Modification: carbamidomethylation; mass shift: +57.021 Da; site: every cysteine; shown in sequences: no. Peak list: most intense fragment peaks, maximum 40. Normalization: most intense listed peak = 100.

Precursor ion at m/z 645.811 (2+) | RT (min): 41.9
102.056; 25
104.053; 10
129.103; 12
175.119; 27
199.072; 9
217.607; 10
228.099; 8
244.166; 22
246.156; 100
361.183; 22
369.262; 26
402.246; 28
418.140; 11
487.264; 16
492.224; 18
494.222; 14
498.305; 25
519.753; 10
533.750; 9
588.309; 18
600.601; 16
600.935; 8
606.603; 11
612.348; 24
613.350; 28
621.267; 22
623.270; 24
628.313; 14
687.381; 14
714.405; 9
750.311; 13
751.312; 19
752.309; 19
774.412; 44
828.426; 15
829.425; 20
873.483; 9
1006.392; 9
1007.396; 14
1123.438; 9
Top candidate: MGNDVSVTPGSAR
Reliability: secure
Modified residues: none
Elemental formula: C51H87N17O20S
Share of listed intensity explained: 33%
Backbone bonds with an ion: 7 of 12
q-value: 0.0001
From protein: Inter-alpha-trypsin inhibitor heavy chain H5 (Itih5, Q8BJD1)
Neutral mass: 1289.607 Da
Order not fixed by the main ion series: M1-D4, P9-S11
What each peak is: 175.12 (y1), 246.16 (y2), 487.26 (y5), 588.31 (y6), 687.38 (y7), 774.41 (y8), 873.48 (y9), 418.14 (b4), 104.05 (imm. M)

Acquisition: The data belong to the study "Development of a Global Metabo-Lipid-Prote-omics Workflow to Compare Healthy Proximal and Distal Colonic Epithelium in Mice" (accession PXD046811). The sample originates from Mus musculus. Sample conditions: genotype: wild type; health: healthy. The proteins were cleaved with trypsin. Instrument = Q Exactive HF-X; fragmentation = HCD.